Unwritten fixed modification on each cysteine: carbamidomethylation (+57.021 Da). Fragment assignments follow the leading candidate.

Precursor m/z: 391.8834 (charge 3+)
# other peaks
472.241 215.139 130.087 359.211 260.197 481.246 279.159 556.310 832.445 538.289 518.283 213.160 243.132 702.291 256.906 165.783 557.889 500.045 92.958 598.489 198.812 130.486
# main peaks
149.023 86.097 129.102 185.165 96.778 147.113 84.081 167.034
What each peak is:
- 86.097: L/I immonium
- 129.102: y1-H2O
- 185.165: a2
- 147.113: y1
- 84.081: K-NH3 immonium
- 472.241: y8-H2O^2+
- 215.139: internal IE-CO
- 130.087: y1-NH3
- 359.211: y6^2+
- 260.197: y2
- 481.246: y8^2+
- 832.445: y7
- 518.283: y4
- 213.160: b2
- 243.132: internal IE
Potential peptides:
- VIEDAKEEIK | near certain
Mods: none | Share of listed intensity explained: 62% | Bond coverage: 6 of 9 | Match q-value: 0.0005 | From protein: Pyruvate dehydrogenase E1 component subunit alpha (pdhA, P21881) | Species: Bacillus subtilis | Measured neutral mass: 1172.628 Da | Stretches of unproven order: V1-I2, A5-K6

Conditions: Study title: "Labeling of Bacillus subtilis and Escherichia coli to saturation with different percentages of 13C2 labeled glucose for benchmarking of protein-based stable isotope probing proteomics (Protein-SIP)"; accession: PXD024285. Organisms in this study: Escherichia coli and Bacillus subtilis subsp. subtilis 6051-HGW. The sample: strain: ATCC 6051; material: cells; medium: Bacillus minimal medium with glucose; treatment: glucose-2-13C labeling; dose: 0% 13C2 glucose (natural abundance). The proteins underwent trypsin digestion. Instrument: Q Exactive Plus, HCD.